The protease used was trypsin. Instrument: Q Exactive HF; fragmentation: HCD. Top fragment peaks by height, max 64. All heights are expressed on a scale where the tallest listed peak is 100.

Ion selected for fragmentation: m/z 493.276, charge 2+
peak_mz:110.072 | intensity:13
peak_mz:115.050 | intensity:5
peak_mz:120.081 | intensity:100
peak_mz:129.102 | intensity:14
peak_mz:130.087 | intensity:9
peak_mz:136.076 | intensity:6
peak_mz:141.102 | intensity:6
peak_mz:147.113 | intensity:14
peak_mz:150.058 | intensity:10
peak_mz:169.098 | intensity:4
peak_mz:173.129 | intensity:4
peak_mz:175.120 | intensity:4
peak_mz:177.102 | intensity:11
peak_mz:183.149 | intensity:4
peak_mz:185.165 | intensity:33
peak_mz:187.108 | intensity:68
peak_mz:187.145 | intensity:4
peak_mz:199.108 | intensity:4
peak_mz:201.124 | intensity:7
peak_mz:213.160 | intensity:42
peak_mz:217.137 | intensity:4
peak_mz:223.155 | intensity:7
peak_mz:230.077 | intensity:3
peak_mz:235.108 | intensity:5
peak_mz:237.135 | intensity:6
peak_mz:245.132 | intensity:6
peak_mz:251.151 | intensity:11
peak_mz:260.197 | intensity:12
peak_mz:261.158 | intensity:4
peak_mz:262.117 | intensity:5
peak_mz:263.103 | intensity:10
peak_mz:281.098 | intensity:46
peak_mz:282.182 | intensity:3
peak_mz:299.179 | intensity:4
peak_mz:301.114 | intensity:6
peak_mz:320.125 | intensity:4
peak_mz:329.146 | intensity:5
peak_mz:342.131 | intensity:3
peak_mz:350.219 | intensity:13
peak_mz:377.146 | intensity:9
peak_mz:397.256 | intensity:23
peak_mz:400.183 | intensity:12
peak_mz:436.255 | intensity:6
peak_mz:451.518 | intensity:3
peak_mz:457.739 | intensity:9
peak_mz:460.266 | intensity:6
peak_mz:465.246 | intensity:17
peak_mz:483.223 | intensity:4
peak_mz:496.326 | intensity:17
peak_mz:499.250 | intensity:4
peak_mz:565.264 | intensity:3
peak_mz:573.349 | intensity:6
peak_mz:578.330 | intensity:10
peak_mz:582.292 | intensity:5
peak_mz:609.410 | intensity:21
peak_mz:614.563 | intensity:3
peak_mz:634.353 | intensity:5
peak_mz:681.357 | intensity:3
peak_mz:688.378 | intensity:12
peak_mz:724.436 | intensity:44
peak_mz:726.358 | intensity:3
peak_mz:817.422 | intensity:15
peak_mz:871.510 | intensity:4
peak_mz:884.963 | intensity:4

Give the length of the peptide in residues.
Residues: 9.

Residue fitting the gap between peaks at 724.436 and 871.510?
The spacing comes out at 147.074. That corresponds to phenylalanine (F), residue mass 147.068.

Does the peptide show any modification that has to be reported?
No, there is none to report.

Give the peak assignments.
mz,ion
147.113,y1 +K
260.197,y2 +I
397.256,y3 +H
496.326,y4 +V
609.410,y5 +L
724.436,y6 +D
871.510,y7 +F
436.255,y7++
115.050,b2 +GG
262.117,b3 +F
377.146,b4 +D
726.358,b7 +LVH
129.102,y1-H2O
130.087,y1-NH3
320.125,int(GFD)
350.219,int(LVH)
465.246,int(DLVH)
110.072,immonium H
120.081,immonium F

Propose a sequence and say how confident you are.
1) GGFDLVHIK 99%

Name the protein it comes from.
Small ribosomal subunit protein eS4B (RPS4B, P0CX36), residues 203 to 211.

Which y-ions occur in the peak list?
y1, y2, y3, y4, y5, y6 and y7.